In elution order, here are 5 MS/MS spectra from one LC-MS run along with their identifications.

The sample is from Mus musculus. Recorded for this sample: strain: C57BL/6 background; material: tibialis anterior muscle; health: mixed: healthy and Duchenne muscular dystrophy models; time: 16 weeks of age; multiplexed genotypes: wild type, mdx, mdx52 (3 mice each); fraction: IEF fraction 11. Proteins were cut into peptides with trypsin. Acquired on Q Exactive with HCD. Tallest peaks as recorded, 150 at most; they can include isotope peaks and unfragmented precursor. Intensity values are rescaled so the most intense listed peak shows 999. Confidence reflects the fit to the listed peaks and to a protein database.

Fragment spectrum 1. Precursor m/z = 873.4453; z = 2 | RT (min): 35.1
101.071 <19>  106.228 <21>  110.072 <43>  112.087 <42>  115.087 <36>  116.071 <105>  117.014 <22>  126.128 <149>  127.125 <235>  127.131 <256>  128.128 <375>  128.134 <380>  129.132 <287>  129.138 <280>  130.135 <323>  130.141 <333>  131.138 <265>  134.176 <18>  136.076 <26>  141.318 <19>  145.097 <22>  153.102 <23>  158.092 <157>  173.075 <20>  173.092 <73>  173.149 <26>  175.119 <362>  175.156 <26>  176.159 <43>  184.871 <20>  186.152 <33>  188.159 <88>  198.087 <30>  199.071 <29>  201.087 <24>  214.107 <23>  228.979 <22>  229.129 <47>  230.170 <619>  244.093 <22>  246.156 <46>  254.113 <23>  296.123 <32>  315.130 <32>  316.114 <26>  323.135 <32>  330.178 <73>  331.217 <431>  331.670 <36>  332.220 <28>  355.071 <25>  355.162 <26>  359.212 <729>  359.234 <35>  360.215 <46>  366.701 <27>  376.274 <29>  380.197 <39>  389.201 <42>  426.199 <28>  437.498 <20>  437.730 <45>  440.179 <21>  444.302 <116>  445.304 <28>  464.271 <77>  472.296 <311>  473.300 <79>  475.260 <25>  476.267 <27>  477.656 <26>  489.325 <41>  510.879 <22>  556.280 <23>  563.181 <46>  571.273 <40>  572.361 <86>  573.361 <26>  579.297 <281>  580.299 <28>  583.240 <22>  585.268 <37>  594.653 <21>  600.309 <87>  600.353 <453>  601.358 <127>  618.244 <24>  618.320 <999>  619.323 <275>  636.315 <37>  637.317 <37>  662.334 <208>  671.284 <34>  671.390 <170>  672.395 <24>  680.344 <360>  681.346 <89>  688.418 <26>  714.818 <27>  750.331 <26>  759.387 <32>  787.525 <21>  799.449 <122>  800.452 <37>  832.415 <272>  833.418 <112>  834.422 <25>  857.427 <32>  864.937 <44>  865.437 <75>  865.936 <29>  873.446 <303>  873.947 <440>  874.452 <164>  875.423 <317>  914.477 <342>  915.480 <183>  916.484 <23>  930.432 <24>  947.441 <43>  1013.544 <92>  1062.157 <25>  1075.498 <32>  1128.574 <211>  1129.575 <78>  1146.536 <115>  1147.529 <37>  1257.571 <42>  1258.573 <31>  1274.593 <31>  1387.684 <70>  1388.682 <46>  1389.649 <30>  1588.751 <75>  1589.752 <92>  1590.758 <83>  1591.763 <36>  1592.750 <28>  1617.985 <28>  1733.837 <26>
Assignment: [TMT6plex]-ELQAQDVDE[Methyl]GATAR
Posterior probability: 0.90
Monoisotopic mass: 1744.8794 Da
Precursor error: -1.9 ppm
Share of listed intensity explained: 76%
Taxon: Mus musculus
Assigned peaks: immonium Q at 101.071, immonium R-NH3 at 112.087, reporter ion at 126.128, reporter ion at 127.125, reporter ion at 127.131, reporter ion at 128.128, reporter ion at 128.134, reporter ion at 129.132, reporter ion at 129.138, reporter ion at 130.135, reporter ion at 130.141, reporter ion at 131.138, internal AT-CO at 145.097, y1-NH3 at 158.092, internal AT at 173.092, y1 at 175.119, internal E[Methyl]G at 201.087, y2-NH3 at 229.129, whole tag at 230.170, internal QD at 244.093, y2 at 246.156, internal AQD at 315.130, internal DE[Methyl]G at 316.114, y3-NH3 at 330.178, a1 at 331.217, a1 13C at 332.220, b1 at 359.212, b1 13C at 360.215, a2 at 444.302, a2 13C at 445.304, b2 at 472.296, b2 13C at 473.300, y5 at 475.260, a3 at 572.361, a3 13C at 573.361, y6-H2O at 600.309, b3 at 600.353, b3 13C at 601.358, y6 at 618.320, y6 13C at 619.323, b4 at 671.390, b4 13C at 672.395, b5 at 799.449, b5 13C at 800.452, y8 at 832.415, y8 13C at 833.418, y8 13C2 at 834.422, precursor-NH3²⁺ at 864.937, precursor-NH3²⁺ 13C at 865.437, precursor-NH3²⁺ 13C2 at 865.936, precursor²⁺ at 873.446, precursor²⁺ 13C at 873.947, precursor²⁺ 13C2 at 874.452, b6 at 914.477, b6 13C at 915.480, b6 13C2 at 916.484, y9 at 947.441, b7 at 1013.544, y10 at 1075.498, b8 at 1128.574, b8 13C at 1129.575, y11 at 1146.536, y11 13C at 1147.529, y12-NH3 at 1257.571, y12-NH3 13C at 1258.573, y12 at 1274.593, y13 at 1387.684, y13 13C at 1388.682

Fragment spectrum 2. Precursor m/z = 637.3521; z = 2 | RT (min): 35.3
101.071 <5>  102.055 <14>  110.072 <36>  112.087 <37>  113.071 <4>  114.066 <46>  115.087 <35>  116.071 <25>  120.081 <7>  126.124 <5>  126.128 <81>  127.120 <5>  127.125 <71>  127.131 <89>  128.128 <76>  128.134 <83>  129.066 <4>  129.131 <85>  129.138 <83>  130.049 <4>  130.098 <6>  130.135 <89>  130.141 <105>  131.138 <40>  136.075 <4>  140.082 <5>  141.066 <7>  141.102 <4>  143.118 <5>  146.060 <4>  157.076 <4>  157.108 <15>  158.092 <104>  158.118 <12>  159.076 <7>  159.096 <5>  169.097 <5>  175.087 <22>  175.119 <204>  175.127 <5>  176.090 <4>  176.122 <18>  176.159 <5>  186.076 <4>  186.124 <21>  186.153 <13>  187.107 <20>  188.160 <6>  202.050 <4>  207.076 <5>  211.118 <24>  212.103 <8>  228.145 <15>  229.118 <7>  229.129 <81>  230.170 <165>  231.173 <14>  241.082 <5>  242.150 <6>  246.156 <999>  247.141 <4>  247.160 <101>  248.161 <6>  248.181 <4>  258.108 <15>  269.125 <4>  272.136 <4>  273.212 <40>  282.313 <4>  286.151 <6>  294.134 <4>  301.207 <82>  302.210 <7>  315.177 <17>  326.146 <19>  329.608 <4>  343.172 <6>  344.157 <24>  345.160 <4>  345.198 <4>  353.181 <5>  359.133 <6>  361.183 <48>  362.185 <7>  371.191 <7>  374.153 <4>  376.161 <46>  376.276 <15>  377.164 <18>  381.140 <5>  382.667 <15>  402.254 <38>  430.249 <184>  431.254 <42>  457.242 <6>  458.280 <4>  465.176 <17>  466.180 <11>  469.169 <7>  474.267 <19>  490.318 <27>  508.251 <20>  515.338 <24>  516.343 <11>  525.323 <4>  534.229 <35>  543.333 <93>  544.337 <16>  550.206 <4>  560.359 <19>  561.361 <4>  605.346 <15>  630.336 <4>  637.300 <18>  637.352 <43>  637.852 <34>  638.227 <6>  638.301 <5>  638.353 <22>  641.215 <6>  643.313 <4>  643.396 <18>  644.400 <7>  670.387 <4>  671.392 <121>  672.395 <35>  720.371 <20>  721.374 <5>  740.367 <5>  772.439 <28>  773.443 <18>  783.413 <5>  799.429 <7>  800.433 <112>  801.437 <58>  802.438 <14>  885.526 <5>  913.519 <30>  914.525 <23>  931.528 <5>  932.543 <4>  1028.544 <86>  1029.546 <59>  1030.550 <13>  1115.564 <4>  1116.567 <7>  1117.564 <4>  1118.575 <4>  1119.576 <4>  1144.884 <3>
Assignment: [TMT6plex]-AELQELN[Deamidated]AR
Posterior probability: 0.99
Monoisotopic mass: 1272.6877 Da
Precursor error: +1.6 ppm
Share of listed intensity explained: 83%
Taxon: Mus musculus
Assigned peaks: immonium Q at 101.071, immonium E at 102.055, immonium R-NH3 at 112.087, reporter ion at 126.124, reporter ion at 126.128, reporter ion at 127.120, reporter ion at 127.125, reporter ion at 127.131, reporter ion at 128.128, reporter ion at 128.134, reporter ion at 129.131, reporter ion at 129.138, reporter ion at 130.135, reporter ion at 130.141, reporter ion at 131.138, y1-H2O at 157.108, y1-NH3 at 158.092, y1-NH3 13C at 159.096, y1 at 175.119, y1 13C at 176.122, y2-H2O at 228.145, internal LN[Deamidated] at 229.118, y2-NH3 at 229.129, whole tag at 230.170, whole tag 13C at 231.173, internal LQ at 242.150, y2 at 246.156, y2 13C at 247.160, y2 13C2 at 248.161, internal QE at 258.108, a1 at 273.212, b1 at 301.207, b1 13C at 302.210, y3-H2O at 343.172, y3-NH3 at 344.157, y3-NH3 13C at 345.160, internal ELQ-H2O at 353.181, y3 at 361.183, y3 13C at 362.185, internal ELQ at 371.191, a2 at 402.254, b2 at 430.249, b2 13C at 431.254, y4-NH3 at 457.242, y4 at 474.267, a3 at 515.338, a3 13C at 516.343, b3-H2O at 525.323, b3 at 543.333, b3 13C at 544.337, precursor²⁺ at 637.352, precursor²⁺ 13C at 637.852, precursor²⁺ 13C2 at 638.353, a4 at 643.396, a4 13C at 644.400, b4 at 671.392, b4 13C at 672.395, a5 at 772.439, a5 13C at 773.443, b5-NH3 at 783.413, b5 at 800.433, b5 13C at 801.437, b5 13C2 at 802.438, a6 at 885.526, b6 at 913.519, b6 13C at 914.525, b7 at 1028.544, b7 13C at 1029.546, b7 13C2 at 1030.550

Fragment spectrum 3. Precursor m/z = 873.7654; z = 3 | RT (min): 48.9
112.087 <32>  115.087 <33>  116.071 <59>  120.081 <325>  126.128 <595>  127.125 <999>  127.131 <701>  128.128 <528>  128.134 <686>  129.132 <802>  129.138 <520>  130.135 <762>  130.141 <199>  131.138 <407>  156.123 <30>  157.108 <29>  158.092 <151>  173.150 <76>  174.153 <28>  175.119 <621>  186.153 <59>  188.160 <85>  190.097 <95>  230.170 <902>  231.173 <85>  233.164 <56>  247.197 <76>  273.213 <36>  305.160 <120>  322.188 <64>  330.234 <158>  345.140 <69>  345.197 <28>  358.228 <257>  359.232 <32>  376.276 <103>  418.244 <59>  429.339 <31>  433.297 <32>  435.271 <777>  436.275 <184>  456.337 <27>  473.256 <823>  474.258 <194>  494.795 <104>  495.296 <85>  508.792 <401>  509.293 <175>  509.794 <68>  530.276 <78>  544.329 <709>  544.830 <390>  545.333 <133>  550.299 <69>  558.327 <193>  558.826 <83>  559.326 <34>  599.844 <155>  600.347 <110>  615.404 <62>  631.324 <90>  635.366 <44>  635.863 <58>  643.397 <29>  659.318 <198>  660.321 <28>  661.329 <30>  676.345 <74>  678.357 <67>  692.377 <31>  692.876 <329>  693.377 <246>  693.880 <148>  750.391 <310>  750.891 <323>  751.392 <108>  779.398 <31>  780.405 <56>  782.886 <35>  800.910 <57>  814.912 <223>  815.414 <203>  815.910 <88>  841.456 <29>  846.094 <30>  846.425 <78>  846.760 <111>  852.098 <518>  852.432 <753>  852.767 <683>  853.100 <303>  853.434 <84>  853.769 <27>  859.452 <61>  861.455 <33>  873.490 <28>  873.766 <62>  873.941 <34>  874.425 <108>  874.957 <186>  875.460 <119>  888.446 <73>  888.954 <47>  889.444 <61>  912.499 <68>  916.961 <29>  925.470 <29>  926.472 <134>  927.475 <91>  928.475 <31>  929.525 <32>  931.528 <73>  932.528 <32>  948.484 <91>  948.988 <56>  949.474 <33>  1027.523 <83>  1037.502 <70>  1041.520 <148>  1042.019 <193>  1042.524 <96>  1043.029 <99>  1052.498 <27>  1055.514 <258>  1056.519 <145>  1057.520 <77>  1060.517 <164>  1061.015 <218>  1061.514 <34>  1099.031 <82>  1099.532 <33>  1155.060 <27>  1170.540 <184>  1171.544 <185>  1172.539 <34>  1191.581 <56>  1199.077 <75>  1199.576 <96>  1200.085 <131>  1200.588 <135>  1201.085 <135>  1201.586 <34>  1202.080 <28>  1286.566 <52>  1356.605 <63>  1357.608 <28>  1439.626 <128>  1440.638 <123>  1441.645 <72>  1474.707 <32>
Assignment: [TMT6plex]-QN[Deamidated]GEK[TMT6plex]VM[Oxidation]ADDEFTQDLFR with an M+1 precursor
Posterior probability: 0.90
Monoisotopic mass: 2617.2736 Da
Share of listed intensity explained: 68%
Taxon: Mus musculus
Assigned peaks: immonium R-NH3 at 112.087, immonium F at 120.081, reporter ion at 126.128, reporter ion at 127.125, reporter ion at 127.131, reporter ion at 128.128, reporter ion at 128.134, reporter ion at 129.132, reporter ion at 129.138, reporter ion at 130.135, reporter ion at 130.141, reporter ion at 131.138, y1-H2O at 157.108, y1-NH3 at 158.092, y1 at 175.119, whole tag at 230.170, whole tag 13C at 231.173, y2-NH3 at 305.160, y2 at 322.188, a1 at 330.234, internal TQD at 345.140, b1 at 358.228, b1 13C at 359.232, y3-NH3 at 418.244, y3 at 435.271, y3 13C at 436.275, b2 at 473.256, b2 13C at 474.258, b5²⁺ at 508.792, b5²⁺ 13C at 509.293, b5²⁺ 13C2 at 509.794, b3 at 530.276, internal GEK[TMT6plex] at 544.329, internal GEK[TMT6plex] 13C at 545.333, y4 at 550.299, b6²⁺ at 558.327, b6²⁺ 13C at 558.826, b6²⁺ 13C2 at 559.326, a4 at 631.324, internal GEK[TMT6plex]V at 643.397, b4 at 659.318, b4 13C at 660.321, y5-NH3 at 661.329, y5 at 678.357, y6 at 779.398, y6 13C at 780.405, precursor-CH4SO³⁺ at 852.098, precursor-CH4SO³⁺ 13C at 852.432, precursor-CH4SO³⁺ 13C2 at 852.767, precursor-CH4SO³⁺ 13C3 at 853.100, y7 at 926.472, y7 13C at 927.475, y7 13C2 at 928.475, y8-H2O at 1037.502, y8 at 1055.514, y8 13C at 1056.519, y8 13C2 at 1057.520, y9 at 1170.540, y9 13C at 1171.544, y9 13C2 at 1172.539, y11 at 1356.605, y11 13C at 1357.608

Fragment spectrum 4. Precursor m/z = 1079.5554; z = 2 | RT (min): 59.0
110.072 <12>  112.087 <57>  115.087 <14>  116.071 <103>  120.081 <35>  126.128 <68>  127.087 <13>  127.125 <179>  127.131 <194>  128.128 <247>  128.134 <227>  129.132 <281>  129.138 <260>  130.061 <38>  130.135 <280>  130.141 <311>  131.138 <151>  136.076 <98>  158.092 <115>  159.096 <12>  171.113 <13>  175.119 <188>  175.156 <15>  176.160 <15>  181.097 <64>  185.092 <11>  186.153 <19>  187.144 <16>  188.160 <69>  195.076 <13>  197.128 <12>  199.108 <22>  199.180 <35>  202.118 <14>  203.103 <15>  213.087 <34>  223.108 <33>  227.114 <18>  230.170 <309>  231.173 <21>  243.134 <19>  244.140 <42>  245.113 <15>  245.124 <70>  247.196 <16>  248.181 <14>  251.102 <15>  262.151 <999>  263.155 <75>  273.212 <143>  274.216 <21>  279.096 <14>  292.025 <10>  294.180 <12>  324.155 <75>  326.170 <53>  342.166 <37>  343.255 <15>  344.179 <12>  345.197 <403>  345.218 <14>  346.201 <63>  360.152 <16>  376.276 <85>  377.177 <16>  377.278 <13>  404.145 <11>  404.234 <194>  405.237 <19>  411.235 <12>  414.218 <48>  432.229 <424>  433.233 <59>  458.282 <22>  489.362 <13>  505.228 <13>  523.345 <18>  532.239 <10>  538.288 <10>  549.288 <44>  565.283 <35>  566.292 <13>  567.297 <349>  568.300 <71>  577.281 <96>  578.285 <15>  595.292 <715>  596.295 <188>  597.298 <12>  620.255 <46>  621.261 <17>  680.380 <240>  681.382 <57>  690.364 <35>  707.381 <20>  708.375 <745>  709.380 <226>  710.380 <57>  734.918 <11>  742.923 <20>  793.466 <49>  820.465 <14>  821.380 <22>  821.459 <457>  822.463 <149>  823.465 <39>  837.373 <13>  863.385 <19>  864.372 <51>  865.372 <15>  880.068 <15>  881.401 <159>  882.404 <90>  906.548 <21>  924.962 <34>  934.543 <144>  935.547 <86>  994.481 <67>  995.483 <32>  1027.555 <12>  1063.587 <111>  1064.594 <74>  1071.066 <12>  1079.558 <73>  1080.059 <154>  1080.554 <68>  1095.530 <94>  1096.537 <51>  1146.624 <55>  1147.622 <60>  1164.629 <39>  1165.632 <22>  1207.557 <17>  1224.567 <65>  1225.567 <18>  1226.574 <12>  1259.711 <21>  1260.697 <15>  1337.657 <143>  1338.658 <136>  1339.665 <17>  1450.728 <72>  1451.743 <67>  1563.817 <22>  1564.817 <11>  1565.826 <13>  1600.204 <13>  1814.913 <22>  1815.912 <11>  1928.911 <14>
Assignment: [TMT6plex]-DSYLILETLPTE[Methyl]YDSR
Posterior probability: 0.85
Monoisotopic mass: 2157.1044 Da
Precursor error: -3.8 ppm
Share of listed intensity explained: 90%
Taxon: Mus musculus
Assigned peaks: immonium R-NH3 at 112.087, reporter ion at 126.128, reporter ion at 127.125, reporter ion at 127.131, reporter ion at 128.128, reporter ion at 128.134, reporter ion at 129.132, reporter ion at 129.138, reporter ion at 130.135, reporter ion at 130.141, reporter ion at 131.138, immonium Y at 136.076, y1-NH3 at 158.092, y1-NH3 13C at 159.096, internal PT-CO at 171.113, y1 at 175.119, internal PT-H2O at 181.097, internal PT at 199.108, internal SY-CO at 223.108, whole tag at 230.170, whole tag 13C at 231.173, internal LE at 243.134, y2-H2O at 244.140, internal TE[Methyl] at 245.113, y2-NH3 at 245.124, internal SY at 251.102, y2 at 262.151, y2 13C at 263.155, internal YD at 279.096, internal PTE[Methyl]-H2O at 324.155, internal LET-H2O at 326.170, internal PTE[Methyl] at 342.166, internal LET at 344.179, b1 at 345.197, b1 13C at 346.201, y3-NH3 at 360.152, y3 at 377.177, a2 at 404.234, a2 13C at 405.237, b2-H2O at 414.218, b2 at 432.229, b2 13C at 433.233, internal PTE[Methyl]Y at 505.228, a3 at 567.297, a3 13C at 568.300, b3-H2O at 577.281, b3-H2O 13C at 578.285, b3 at 595.292, b3 13C at 596.295, b3 13C2 at 597.298, internal PTE[Methyl]YD at 620.255, internal PTE[Methyl]YD 13C at 621.261, a4 at 680.380, a4 13C at 681.382, b4-H2O at 690.364, b4 at 708.375, b4 13C at 709.380, b4 13C2 at 710.380, a5 at 793.466, b5 at 821.459, b5 13C at 822.463, b5 13C2 at 823.465, y7-H2O at 863.385, y7-NH3 at 864.372, y7-NH3 13C at 865.372, y7 at 881.401, y7 13C at 882.404, a6 at 906.548, b6 at 934.543, b6 13C at 935.547, y8 at 994.481, y8 13C at 995.483, b7 at 1063.587, b7 13C at 1064.594, precursor²⁺ at 1079.558, precursor²⁺ 13C at 1080.059, precursor²⁺ 13C2 at 1080.554, y9 at 1095.530, y9 13C at 1096.537, b8-H2O at 1146.624, b8-H2O 13C at 1147.622, b8 at 1164.629, b8 13C at 1165.632, y10 at 1224.567, y10 13C at 1225.567, y10 13C2 at 1226.574, b9-H2O at 1259.711, y11 at 1337.657, y11 13C at 1338.658, y11 13C2 at 1339.665, y12 at 1450.728, y12 13C at 1451.743, y13 at 1563.817, y13 13C at 1564.817, y13 13C2 at 1565.826

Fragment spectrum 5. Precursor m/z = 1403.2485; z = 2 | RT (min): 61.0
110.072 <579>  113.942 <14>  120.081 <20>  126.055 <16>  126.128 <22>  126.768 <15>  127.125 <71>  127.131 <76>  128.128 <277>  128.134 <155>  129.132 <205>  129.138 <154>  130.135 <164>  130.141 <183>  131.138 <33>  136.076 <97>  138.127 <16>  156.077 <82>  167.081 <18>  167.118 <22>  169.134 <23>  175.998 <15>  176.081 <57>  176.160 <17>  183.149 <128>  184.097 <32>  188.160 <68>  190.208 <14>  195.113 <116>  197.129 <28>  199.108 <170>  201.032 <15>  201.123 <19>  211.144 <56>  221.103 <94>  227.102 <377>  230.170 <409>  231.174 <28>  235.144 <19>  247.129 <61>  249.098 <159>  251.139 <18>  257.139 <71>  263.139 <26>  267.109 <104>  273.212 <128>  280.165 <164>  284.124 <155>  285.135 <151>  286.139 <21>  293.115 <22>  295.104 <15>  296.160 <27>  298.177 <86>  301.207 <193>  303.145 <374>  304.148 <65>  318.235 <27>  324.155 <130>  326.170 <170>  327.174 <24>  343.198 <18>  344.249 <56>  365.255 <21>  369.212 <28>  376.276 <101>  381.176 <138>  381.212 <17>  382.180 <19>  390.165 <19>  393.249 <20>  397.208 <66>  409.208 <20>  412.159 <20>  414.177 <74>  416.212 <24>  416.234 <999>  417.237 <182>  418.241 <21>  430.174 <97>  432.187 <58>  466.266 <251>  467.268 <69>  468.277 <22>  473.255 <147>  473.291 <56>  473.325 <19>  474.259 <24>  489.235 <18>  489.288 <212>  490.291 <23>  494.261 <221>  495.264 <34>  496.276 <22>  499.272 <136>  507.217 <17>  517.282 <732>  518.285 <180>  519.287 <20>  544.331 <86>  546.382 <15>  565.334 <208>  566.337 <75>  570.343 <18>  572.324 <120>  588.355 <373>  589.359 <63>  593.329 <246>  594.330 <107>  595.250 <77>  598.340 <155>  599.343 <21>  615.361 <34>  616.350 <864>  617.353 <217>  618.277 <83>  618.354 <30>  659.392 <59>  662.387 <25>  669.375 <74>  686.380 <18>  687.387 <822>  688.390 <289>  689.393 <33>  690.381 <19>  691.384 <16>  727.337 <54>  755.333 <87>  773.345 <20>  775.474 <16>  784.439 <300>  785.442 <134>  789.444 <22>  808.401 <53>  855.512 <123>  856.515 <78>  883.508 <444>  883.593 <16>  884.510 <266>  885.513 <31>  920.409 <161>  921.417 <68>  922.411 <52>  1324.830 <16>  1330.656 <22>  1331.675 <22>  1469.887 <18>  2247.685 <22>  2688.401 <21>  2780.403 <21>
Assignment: [TMT6plex]-ADTVAPVPPEGLVPISIPEVYEHF
Posterior probability: 0.99
Monoisotopic mass: 2804.4839 Da
Precursor error: -0.5 ppm
Share of listed intensity explained: 84%
Taxon: Mus musculus
Assigned peaks: immonium H at 110.072, immonium F at 120.081, reporter ion at 126.128, reporter ion at 127.125, reporter ion at 127.131, reporter ion at 128.128, reporter ion at 128.134, reporter ion at 129.132, reporter ion at 129.138, reporter ion at 130.135, reporter ion at 130.141, reporter ion at 131.138, immonium Y at 136.076, internal PP-CO at 167.118, internal PV-CO at 169.134, internal PI-CO at 183.149, internal PP at 195.113, internal PV at 197.129, internal PE-CO at 199.108, internal TV at 201.123, internal PI at 211.144, internal PE at 227.102, whole tag at 230.170, whole tag 13C at 231.174, internal VY-CO at 235.144, internal EH-H2O at 249.098, internal VY at 263.139, internal EH at 267.109, a1 at 273.212, internal PIS-H2O at 280.165, internal PEG at 284.124, y2-H2O at 285.135, y2-H2O 13C at 286.139, internal YE at 293.115, internal PIS at 298.177, b1 at 301.207, y2 at 303.145, y2 13C at 304.148, internal PPE at 324.155, internal PEV at 326.170, internal PEV 13C at 327.174, internal TVAP at 369.212, internal PPEG at 381.176, internal PPEG 13C at 382.180, internal PEGL at 397.208, internal YEH-H2O at 412.159, y3-H2O at 414.177, b2 at 416.234, b2 13C at 417.237, b2 13C2 at 418.241, internal YEH at 430.174, y3 at 432.187, internal PEVY at 489.235, a3 at 489.288, a3 13C at 490.291, internal PPEGL at 494.261, internal PPEGL 13C at 495.264, internal PEGLV at 496.276, b3-H2O at 499.272, b3 at 517.282, b3 13C at 518.285, b3 13C2 at 519.287, a4 at 588.355, a4 13C at 589.359, internal PPEGLV at 593.329, internal PPEGLV 13C at 594.330, y4 at 595.250, b4-H2O at 598.340, b4-H2O 13C at 599.343, b4 at 616.350, b4 13C at 617.353, internal PEVYE at 618.277, b4 13C2 at 618.354, a5 at 659.392, b5-H2O at 669.375, b5 at 687.387, b5 13C at 688.390, b5 13C2 at 689.393, internal PEVYEH at 755.333, b6 at 784.439, b6 13C at 785.442, a7 at 855.512, a7 13C at 856.515, b7 at 883.508, b7 13C at 884.510, b7 13C2 at 885.513, y7 at 920.409, y7 13C at 921.417, y11 at 1330.656